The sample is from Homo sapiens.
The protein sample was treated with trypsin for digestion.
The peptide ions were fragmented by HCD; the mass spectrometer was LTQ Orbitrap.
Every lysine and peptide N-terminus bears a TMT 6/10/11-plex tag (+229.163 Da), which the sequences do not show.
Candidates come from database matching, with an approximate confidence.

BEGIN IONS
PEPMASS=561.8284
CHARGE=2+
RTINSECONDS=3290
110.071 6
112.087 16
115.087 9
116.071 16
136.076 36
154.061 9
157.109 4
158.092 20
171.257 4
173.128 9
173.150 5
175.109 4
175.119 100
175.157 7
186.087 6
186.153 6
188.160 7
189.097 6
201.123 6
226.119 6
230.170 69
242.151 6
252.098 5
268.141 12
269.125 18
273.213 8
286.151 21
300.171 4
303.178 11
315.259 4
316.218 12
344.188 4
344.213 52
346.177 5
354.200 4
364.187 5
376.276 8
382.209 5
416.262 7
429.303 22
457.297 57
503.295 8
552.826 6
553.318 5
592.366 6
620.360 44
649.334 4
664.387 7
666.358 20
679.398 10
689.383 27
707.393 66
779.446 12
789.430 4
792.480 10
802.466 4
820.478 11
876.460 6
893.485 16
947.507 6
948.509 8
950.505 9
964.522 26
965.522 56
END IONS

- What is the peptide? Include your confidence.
  - NIYSLQR - 0.99

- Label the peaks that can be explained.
  175.119 y1, 230.170 intact tag, 707.393 b4, 457.297 b2, 344.213 b1, 620.360 b3, 136.076 imm(Y), 689.383 b4-18, 429.303 a2, 286.151 y2-17, 158.092 y1-17, 666.358 y5, 112.087 imm(R-17), 316.218 a1, 779.446 y6, 303.178 y2, 820.478 b5, 792.480 a5, 679.398 a4, 173.128 int(SL-28), 503.295 y4, 416.262 y3, 242.151 int(LQ), 201.123 int(SL), 592.366 a3, 552.826 precursor-18^2, 364.187 int(IYS), 553.318 precursor-17^2, 346.177 int(IYS-18), 649.334 y5-17, 157.109 y1-18, 802.466 b5-18